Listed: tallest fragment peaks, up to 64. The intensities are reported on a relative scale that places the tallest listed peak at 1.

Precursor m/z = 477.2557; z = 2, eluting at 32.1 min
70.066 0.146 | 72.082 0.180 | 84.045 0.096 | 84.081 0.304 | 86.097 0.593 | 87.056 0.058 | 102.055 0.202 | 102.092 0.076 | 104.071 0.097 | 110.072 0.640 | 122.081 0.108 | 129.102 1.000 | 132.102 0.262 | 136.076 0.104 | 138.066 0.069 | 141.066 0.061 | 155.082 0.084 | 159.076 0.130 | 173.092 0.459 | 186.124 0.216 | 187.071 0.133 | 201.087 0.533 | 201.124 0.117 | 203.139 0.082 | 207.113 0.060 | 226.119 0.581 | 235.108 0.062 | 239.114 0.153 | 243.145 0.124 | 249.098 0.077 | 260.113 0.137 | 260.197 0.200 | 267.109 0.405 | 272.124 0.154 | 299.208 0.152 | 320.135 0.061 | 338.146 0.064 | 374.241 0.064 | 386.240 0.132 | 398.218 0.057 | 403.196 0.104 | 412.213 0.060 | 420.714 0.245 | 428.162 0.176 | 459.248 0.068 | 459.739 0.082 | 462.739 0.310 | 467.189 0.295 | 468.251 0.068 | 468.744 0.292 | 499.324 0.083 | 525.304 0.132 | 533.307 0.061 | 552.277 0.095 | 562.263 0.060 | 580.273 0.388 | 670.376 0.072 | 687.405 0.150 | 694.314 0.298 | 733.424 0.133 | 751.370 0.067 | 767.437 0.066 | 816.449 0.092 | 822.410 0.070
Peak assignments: 84.045 immonium E-H2O, 84.081 immonium K-NH3, 86.097 immonium L/I, 87.056 immonium N, 102.055 immonium E, 110.072 immonium H, 132.102 y1, 239.114 a2, 249.098 b2-H2O, 260.197 y2, 267.109 b2, 320.135 b3-H2O, 338.146 b3, 374.241 y3, 403.196 b7-NH3++, 467.189 b4, 468.251 precursor-H2O++, 468.744 precursor-NH3++, 552.277 a5, 562.263 b5-H2O, 580.273 b5, 670.376 y6-NH3, 687.405 y6, 694.314 b6, 816.449 y7, 822.410 b7
Rank 1: HEAEINKL
Estimated confidence: very high
Also possible: n/a
Monoisotopic mass: 952.4978 Da; Error: -1.0 ppm; Bond coverage: 7 of 7; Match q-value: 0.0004; Protein's organism: Homo sapiens; Order not shown by the fragments: none

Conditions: The material is from Homo sapiens. The sample: strain: HMy2.C1R transfected with HLA-B*40:02; material: B lymphoblastoid cells; extract: HLA class I-bound peptides (W6/32 immunoaffinity, acid elution). The peptides were measured without protease digestion. Data were collected with HCD fragmentation on Q Exactive.